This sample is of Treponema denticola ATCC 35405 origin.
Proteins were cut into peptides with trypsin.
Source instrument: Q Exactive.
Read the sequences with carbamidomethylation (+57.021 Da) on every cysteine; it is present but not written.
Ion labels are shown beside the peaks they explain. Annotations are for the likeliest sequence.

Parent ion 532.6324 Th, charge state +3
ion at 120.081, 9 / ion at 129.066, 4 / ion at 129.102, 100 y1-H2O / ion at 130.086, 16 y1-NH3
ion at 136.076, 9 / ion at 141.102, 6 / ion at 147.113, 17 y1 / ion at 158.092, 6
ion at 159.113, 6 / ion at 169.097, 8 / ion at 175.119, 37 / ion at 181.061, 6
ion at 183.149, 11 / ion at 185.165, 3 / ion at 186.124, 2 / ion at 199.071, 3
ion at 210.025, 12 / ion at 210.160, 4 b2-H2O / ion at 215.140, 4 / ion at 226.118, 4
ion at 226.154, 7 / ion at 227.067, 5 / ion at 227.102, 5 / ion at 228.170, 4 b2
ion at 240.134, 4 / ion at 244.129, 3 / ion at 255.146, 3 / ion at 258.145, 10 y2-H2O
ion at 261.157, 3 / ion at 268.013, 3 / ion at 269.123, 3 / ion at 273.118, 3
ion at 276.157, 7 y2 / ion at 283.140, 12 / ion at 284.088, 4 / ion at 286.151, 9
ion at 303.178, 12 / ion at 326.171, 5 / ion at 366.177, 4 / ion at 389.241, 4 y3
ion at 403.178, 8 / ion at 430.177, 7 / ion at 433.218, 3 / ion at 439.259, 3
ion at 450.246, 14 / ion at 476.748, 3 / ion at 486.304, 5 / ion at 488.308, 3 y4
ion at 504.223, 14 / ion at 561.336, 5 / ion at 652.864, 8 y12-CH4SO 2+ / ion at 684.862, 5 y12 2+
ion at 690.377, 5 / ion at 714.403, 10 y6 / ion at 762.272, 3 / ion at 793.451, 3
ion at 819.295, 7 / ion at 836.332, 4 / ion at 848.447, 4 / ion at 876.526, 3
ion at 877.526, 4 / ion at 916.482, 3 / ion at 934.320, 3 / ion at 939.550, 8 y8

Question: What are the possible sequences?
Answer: KVPANM[Oxidation]PKPEVLEK
Conf.: 0.99

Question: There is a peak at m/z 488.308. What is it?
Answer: m/z 488.308 is due to y4, that is, the last 4 residues (VLEK), charge 1+.

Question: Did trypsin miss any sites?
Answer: Yes, 1: after K1.

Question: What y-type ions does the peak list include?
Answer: y1, y2, y3, y4, y6, y8 and y12.